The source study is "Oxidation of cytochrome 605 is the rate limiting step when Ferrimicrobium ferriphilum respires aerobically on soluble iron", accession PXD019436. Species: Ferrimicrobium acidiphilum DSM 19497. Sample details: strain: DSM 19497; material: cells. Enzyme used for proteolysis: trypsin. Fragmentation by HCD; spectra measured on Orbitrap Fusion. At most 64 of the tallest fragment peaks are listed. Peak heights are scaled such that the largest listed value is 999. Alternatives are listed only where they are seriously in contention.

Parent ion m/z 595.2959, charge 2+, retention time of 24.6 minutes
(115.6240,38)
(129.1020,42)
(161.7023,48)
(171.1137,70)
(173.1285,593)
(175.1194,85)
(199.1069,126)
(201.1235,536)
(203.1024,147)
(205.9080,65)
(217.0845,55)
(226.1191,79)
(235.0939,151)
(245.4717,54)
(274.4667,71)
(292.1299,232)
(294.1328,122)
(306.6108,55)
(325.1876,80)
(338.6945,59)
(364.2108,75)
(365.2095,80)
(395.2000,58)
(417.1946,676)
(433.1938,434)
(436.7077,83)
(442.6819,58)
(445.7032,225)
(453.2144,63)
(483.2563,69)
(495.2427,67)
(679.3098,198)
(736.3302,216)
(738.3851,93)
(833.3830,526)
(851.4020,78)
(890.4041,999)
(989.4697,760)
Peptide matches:
* TVVGPGPEYDR (0.99)
Modifications: none
Bonds covered: 7 of 10
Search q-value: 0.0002
From protein: MarR family protein (FEAC_01710, A0A0D8FYL0)
Residues the ladder does not order: T1-V2, P7-E8, Y9-D10
Marked peaks:
  173.1285 a(2)
  175.1194 y(1)
  201.1235 b(2)
  417.1946 y(7)(2+)
  445.7032 y(8)(2+)
  453.2144 y(3)
  495.2427 y(9)(2+)
  679.3098 y(5)
  736.3302 y(6)
  833.3830 y(7)
  890.4041 y(8)
  989.4697 y(9)